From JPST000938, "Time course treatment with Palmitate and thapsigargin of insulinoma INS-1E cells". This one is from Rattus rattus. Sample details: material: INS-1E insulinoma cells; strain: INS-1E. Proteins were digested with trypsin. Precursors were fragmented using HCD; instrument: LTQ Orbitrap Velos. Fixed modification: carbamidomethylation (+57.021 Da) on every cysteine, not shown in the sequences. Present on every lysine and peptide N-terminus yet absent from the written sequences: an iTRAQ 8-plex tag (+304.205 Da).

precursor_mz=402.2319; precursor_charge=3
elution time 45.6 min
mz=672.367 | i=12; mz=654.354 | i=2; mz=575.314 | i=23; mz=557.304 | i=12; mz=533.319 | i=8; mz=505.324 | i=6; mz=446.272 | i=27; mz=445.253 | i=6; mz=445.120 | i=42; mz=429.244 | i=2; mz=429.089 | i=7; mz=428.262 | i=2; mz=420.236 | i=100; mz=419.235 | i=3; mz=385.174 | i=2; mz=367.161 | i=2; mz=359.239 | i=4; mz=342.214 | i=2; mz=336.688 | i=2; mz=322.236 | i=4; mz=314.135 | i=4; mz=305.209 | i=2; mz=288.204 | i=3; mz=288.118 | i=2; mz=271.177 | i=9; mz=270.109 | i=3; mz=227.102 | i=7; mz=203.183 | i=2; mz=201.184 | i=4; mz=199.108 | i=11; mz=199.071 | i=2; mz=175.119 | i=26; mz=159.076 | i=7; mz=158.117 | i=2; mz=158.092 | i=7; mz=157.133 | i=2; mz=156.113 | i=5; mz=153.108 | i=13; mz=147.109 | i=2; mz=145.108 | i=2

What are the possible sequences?
DLPESALR
Posterior probability: 0.99

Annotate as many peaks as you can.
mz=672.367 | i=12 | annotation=y6; mz=654.354 | i=2 | annotation=y6-H2O; mz=575.314 | i=23 | annotation=y5; mz=557.304 | i=12 | annotation=y5-H2O; mz=533.319 | i=8 | annotation=b2; mz=505.324 | i=6 | annotation=a2; mz=446.272 | i=27 | annotation=y4; mz=445.253 | i=6 | annotation=unassigned; mz=445.120 | i=42 | annotation=unassigned; mz=429.244 | i=2 | annotation=y4-NH3; mz=429.089 | i=7 | annotation=unassigned; mz=428.262 | i=2 | annotation=y4-H2O; mz=420.236 | i=100 | annotation=b1; mz=419.235 | i=3 | annotation=unassigned; mz=385.174 | i=2 | annotation=internal PESA; mz=367.161 | i=2 | annotation=unassigned; mz=359.239 | i=4 | annotation=y3; mz=342.214 | i=2 | annotation=y3-NH3; mz=336.688 | i=2 | annotation=y6++; mz=322.236 | i=4 | annotation=unassigned; mz=314.135 | i=4 | annotation=internal PES; mz=305.209 | i=2 | annotation=whole tag; mz=288.204 | i=3 | annotation=y2; mz=288.118 | i=2 | annotation=internal ESA; mz=271.177 | i=9 | annotation=y2-NH3; mz=270.109 | i=3 | annotation=internal ESA-H2O; mz=227.102 | i=7 | annotation=internal PE; mz=203.183 | i=2 | annotation=unassigned; mz=201.184 | i=4 | annotation=unassigned; mz=199.108 | i=11 | annotation=internal PE-CO; mz=199.071 | i=2 | annotation=unassigned; mz=175.119 | i=26 | annotation=y1; mz=159.076 | i=7 | annotation=internal SA; mz=158.117 | i=2 | annotation=unassigned; mz=158.092 | i=7 | annotation=y1-NH3; mz=157.133 | i=2 | annotation=unassigned; mz=156.113 | i=5 | annotation=unassigned; mz=153.108 | i=13 | annotation=unassigned; mz=147.109 | i=2 | annotation=unassigned; mz=145.108 | i=2 | annotation=unassigned

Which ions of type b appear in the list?
b1 and b2.

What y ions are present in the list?
y1, y2, y3, y4, y5 and y6.

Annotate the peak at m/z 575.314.
Ion: y5. m/z: 575.314. Corresponds to the last 5 residues (ESALR), charge 1+.

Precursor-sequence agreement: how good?
The calculated value is m/z 402.2328, and the resulting error is -2.3 ppm.